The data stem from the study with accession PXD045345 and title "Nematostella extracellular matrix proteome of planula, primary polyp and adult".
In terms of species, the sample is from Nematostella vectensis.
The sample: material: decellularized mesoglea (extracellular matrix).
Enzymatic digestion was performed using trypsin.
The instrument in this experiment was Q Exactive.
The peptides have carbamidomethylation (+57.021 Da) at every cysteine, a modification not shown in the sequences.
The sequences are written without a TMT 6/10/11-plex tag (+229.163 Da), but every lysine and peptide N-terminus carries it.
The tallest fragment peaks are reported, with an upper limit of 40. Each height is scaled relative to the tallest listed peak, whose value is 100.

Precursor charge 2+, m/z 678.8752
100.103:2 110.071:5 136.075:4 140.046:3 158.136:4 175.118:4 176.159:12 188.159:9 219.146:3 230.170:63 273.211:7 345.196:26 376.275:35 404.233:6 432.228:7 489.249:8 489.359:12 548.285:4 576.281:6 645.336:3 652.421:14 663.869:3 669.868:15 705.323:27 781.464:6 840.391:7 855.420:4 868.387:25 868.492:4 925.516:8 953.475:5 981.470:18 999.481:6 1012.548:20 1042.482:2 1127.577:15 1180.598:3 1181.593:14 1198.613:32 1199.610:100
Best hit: DSGSEYLK, confident
Precursor mass error: +1.5 ppm | Matched intensity: 58% | From protein: Coronin (NEMVEDRAFT_v1g157985, A7RFP3) | Species: Nematostella vectensis | Precursor neutral mass: 1355.736 Da | Stretches of unproven order: none
Interpreted peaks: y1 = 376.275; y2 = 489.359; y3 = 652.421; y4 = 781.464; y5 = 868.492; y6 = 925.516; y7 = 1012.548; b1 = 345.196; b2 = 432.228; b3 = 489.249; b4 = 576.281; b5 = 705.323; b6 = 868.387; b7 = 981.470; a2 = 404.233; a4 = 548.285; a6 = 840.391; a7 = 953.475; prec-H2O++ = 669.868; imm(Y) = 136.075; cleaved tag = 230.170